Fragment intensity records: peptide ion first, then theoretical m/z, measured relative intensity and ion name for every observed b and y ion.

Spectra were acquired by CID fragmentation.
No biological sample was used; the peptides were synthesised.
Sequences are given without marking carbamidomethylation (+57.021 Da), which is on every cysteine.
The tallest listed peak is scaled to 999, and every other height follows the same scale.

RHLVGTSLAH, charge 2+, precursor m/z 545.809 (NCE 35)
156.077[81] "y1"; 227.114[74] "y2"; 282.174[1] "b5++"; 293.153[1] "y6++"; 294.167[14] "b2";
332.698[3] "b6++"; 340.198[16] "y3"; 376.214[32] "b7++"; 399.229[1] "y8++"; 407.251[36] "b3";
427.230[37] "y4"; 432.756[37] "b8++"; 467.759[10] "y9++"; 468.275[86] "b9++"; 506.320[93] "b4";
528.278[68] "y5"; 563.341[15] "b5"; 585.299[78] "y6"; 664.389[38] "b6"; 684.367[40] "y7";
751.421[42] "b7"; 797.452[21] "y8"; 864.505[211] "b8"; 934.510[88] "y9"; 935.542[999] "b9"

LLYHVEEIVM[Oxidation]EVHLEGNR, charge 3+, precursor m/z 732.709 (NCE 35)
227.175[50] "b2"; 238.117[12] "y4++"; 289.162[15] "y2"; 346.183[200] "y3"; 363.188[228] "y6++";
378.208[55] "b6++"; 390.239[36] "b3"; 412.722[79] "y7++"; 475.226[278] "y4"; 477.244[62] "y8++";
499.271[188] "b8++"; 527.298[198] "b4"; 548.805[87] "b9++"; 550.761[135] "y9++"; 588.310[513] "y5";
600.296[240] "y10++"; 622.323[75] "b10++"; 626.366[428] "b5"; 721.359[427] "y12++"; 725.369[610] "y6";
736.379[18] "b12++"; 755.409[171] "b6"; 785.880[808] "y13++"; 804.908[215] "b13++"; 824.437[145] "y7";
835.414[999] "y14++"; 861.450[193] "b14++"; 884.451[164] "b7"; 903.944[758] "y15++"; 925.971[181] "b15++";
953.480[308] "y8"; 954.482[159] "b16++"; 985.475[782] "y16++"; 997.535[210] "b8"; 1011.504[48] "b17++";
1042.017[44] "y17++"; 1096.604[161] "b9"; 1100.515[111] "y9"; 1199.584[42] "y10"; 1243.639[55] "b10";
1372.682[31] "b11"; 1441.710[3] "y12"; 1471.750[67] "b12"; 1669.821[6] "y14"

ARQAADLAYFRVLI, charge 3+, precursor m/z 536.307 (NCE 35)
178.606[1] "b3++"; 214.124[1] "b4++"; 228.146[7] "b2"; 245.186[37] "y2"; 307.156[4] "b6++";
324.216[7] "y5++"; 344.254[14] "y3"; 356.204[5] "b3"; 363.698[95] "b7++"; 399.217[368] "b8++";
427.241[7] "b4"; 441.266[37] "y7++"; 497.808[11] "y8++"; 498.278[44] "b5"; 500.355[62] "y4";
554.283[56] "b10++"; 555.321[18] "y9++"; 590.840[2] "y10++"; 613.305[34] "b6"; 626.358[1] "y11++";
647.424[252] "y5"; 681.867[815] "b12++"; 690.388[2] "y12++"; 726.389[59] "b7"; 738.410[999] "b13++";
768.438[1] "y13++"; 797.426[128] "b8"; 810.487[268] "y6"; 881.524[43] "y7"; 960.490[9] "b9";
994.608[2] "y8"; 1107.558[1] "b10"; 1109.635[1] "y9"; 1263.659[1] "b11"